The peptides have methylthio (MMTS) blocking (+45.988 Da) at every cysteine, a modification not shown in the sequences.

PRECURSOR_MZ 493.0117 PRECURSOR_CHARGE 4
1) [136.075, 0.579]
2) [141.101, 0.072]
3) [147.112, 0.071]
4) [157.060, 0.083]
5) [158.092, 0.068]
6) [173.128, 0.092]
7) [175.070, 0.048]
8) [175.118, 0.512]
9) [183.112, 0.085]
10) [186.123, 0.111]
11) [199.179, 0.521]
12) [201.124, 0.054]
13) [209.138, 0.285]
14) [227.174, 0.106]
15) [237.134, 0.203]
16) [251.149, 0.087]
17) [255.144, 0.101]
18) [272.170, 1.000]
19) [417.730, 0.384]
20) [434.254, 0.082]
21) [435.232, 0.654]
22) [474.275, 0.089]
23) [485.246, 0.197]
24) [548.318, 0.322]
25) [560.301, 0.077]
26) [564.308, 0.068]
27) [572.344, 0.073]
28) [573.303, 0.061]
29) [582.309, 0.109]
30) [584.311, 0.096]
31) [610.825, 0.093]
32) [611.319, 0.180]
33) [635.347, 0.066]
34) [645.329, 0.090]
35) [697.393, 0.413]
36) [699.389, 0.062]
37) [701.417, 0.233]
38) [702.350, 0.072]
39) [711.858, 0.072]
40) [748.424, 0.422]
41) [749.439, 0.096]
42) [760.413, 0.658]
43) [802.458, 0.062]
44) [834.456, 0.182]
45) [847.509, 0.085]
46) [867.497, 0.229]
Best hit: RAGEAVIHLSEGSNLYPR
Est. probability: 99%
Modifications: none | Molecular formula: C85H137N27O27 | Precursor error: -0.0 ppm | Share of listed intensity explained: 57% | Backbone bonds with an ion: 11 of 17 | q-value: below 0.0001 | From protein: Chitin synthase 2 (CHS2, P14180) | Species: Saccharomyces cerevisiae
Peak labels:
m/z 272.170: y2
m/z 435.232: y3
m/z 136.075: immonium Y
m/z 175.118: y1
m/z 697.393: b7
m/z 417.730: b8^2+
m/z 548.318: y4
m/z 485.246: b5
m/z 834.456: b8
m/z 582.309: b11^2+
m/z 255.144: y2-17
m/z 584.311: b6
m/z 610.825: b12^2+
m/z 173.128: internal LS-28
m/z 645.329: y5-17
m/z 474.275: b9^2+
m/z 251.149: internal IH
m/z 183.112: internal LS-18
m/z 702.350: b14-18^2+
m/z 158.092: y1-17
m/z 573.303: b11-18^2+
m/z 201.124: internal LS

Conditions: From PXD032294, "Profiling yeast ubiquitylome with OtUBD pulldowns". The sample was taken from Saccharomyces cerevisiae. Sample conditions: material: whole cell lysate, affinity pulldown eluate; medium: YPD; time: mid-exponential phase. Protein digestion was performed with trypsin. Acquisition was done on Q Exactive.